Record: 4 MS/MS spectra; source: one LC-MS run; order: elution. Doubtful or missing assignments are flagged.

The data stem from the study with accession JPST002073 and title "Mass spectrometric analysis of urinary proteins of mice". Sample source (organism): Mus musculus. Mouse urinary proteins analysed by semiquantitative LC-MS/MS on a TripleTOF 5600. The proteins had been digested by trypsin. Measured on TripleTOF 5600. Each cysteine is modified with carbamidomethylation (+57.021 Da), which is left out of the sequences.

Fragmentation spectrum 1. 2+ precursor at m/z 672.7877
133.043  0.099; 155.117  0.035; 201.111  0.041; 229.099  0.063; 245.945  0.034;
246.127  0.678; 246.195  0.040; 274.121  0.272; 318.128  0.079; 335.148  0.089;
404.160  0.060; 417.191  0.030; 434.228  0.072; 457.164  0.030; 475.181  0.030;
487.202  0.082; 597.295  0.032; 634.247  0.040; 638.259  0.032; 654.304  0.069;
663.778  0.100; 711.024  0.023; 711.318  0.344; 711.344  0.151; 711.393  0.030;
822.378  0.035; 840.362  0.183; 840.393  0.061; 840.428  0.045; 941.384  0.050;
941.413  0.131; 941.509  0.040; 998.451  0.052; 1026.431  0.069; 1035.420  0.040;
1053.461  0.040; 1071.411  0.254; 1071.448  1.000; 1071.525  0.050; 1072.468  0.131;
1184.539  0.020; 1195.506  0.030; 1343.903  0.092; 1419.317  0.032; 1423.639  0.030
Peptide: none found

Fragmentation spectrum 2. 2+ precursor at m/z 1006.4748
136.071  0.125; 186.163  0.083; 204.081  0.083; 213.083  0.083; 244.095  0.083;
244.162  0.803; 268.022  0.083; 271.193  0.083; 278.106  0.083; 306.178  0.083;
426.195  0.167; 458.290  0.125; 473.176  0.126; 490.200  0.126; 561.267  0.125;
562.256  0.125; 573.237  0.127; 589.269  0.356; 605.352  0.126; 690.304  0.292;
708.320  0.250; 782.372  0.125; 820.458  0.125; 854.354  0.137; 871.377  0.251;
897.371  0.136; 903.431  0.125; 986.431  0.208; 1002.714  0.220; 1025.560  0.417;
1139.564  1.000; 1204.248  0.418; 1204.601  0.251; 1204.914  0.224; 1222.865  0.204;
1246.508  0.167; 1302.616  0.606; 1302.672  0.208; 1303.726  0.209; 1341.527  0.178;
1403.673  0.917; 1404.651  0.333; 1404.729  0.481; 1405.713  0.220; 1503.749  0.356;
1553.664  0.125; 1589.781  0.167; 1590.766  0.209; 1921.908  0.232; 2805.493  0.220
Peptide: unassigned

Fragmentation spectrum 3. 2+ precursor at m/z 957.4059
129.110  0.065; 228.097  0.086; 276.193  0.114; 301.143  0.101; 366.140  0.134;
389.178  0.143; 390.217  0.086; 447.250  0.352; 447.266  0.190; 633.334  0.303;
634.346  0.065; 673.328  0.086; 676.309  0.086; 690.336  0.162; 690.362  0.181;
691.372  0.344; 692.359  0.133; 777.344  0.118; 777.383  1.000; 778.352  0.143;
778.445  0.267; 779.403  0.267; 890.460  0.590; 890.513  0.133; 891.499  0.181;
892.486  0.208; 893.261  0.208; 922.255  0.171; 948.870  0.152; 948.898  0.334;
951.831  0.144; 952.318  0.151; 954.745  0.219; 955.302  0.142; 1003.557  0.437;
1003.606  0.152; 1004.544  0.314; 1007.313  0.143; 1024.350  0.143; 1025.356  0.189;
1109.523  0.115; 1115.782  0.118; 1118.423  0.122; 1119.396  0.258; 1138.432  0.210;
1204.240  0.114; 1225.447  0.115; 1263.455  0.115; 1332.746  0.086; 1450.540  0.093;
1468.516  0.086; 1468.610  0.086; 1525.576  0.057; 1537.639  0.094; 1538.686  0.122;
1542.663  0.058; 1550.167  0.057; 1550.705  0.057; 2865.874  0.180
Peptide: unassigned

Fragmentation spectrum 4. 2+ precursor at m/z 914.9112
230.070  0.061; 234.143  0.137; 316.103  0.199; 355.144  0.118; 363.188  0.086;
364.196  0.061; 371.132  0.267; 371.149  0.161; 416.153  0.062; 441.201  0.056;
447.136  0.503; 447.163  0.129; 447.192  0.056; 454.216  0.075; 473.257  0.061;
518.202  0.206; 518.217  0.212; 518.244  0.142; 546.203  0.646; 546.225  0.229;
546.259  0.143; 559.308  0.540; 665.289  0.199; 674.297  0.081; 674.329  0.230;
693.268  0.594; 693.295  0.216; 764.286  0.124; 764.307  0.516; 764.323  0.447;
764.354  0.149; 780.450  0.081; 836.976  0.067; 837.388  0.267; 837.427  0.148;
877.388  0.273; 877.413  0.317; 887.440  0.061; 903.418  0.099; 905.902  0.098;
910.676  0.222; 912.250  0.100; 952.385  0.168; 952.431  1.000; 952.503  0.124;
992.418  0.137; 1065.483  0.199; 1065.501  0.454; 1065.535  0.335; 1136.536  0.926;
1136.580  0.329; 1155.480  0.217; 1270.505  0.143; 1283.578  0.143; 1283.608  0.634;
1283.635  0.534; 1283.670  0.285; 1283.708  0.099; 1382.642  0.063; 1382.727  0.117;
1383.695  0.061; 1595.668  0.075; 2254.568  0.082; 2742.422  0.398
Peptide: [-17.0265]-QMGM[+15.9949]VFALDYDPVESK
Confidence: moderate, 80%
Other contenders: [-17.0265]-QM[+15.9949]GMVFALDYDPVESK - very weak, 15%
The site of the modification is ambiguous.
Annotated peaks (first sequence): y8 (952.431), y10 (1136.536), b5 (546.203), y11 (1283.608), b6 (693.268), y5 (559.308), b7 (764.307), b4 (447.136), y9 (1065.501), b8 (877.388), y7 (837.388), y6 (674.329), b10 (1155.480), b11 (1270.505), b9 (992.418), y2 (234.143), prec-H2O²⁺ (905.902), y3 (363.188), b14 (1595.668)